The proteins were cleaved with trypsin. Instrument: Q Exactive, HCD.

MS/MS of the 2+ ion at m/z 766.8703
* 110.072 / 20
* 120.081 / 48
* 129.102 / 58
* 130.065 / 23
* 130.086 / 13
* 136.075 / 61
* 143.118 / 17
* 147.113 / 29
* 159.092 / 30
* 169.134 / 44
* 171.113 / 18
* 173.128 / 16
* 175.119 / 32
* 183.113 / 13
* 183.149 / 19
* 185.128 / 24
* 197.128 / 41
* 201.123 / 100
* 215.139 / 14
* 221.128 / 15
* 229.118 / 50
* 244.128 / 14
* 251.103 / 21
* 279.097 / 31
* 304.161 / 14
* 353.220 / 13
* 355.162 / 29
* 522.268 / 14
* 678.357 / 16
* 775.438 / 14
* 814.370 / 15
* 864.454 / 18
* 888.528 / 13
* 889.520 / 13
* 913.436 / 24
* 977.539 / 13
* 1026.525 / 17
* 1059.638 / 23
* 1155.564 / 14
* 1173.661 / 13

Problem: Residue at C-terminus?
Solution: Arginine (R)

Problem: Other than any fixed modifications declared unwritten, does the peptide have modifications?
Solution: No, none.

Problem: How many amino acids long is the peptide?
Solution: The peptide is 12 residues long.

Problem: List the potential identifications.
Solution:
1. YDVEIVEEYFAR, near certain, 99%

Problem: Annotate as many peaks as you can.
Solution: imm. F at 120.081, imm. Y at 136.075, y1 at 175.119, a2 at 251.103, b2 at 279.097, y6 at 814.370, y7 at 913.436, y8 at 1026.525, y9 at 1155.564

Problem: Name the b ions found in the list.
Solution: b2.

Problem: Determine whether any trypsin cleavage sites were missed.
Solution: No missed sites.